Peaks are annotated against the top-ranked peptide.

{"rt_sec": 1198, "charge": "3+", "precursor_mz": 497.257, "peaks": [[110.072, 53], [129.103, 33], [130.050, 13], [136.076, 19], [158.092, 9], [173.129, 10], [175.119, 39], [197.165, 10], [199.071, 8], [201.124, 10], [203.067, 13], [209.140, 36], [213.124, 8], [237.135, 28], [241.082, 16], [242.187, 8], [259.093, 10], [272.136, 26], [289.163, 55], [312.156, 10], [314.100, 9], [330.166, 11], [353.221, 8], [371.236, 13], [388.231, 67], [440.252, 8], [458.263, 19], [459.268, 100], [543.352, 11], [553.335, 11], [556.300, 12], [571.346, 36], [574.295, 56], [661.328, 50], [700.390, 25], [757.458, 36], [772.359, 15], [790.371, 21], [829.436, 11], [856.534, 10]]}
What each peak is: y1 at 175.119, y2 at 289.163, y3 at 388.231, y4 at 459.268, y5 at 574.295, y6 at 661.328, y7 at 790.371, b2 at 242.187, b4 at 458.263, b5 at 571.346, b6 at 700.390, b7 at 829.436, y1-NH3 at 158.092, y2-NH3 at 272.136, y7-H2O at 772.359, b3-H2O at 353.221, b4-H2O at 440.252, b5-H2O at 553.335, a5 at 543.352, int SL-CO at 173.129, int SL at 201.124, int SD at 203.067, int EE-H2O at 241.082, int EE at 259.093, int LES-H2O at 312.156, int LES at 330.166
Candidate: KLESLEESDAVNR
ID confidence: high
Lower-ranked matches: none in contention
PTMs: none; Elemental formula: C61H104N18O25; Share of listed intensity explained: 69%; Bond coverage: 10 of 12; From protein: Juvenile hormone binding protein (Q94607); Order not shown by the fragments: K1-L2, E3-S4

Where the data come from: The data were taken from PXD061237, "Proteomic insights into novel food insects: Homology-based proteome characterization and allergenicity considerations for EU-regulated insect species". Six edible insect species were profiled by nanoflow LC-MS/MS to build homology-based protein databases and detect allergens. The design compares species rather than treatments. Sample details: material: dried whole insect powder. The protease here was trypsin. The instrument was Q Exactive HF.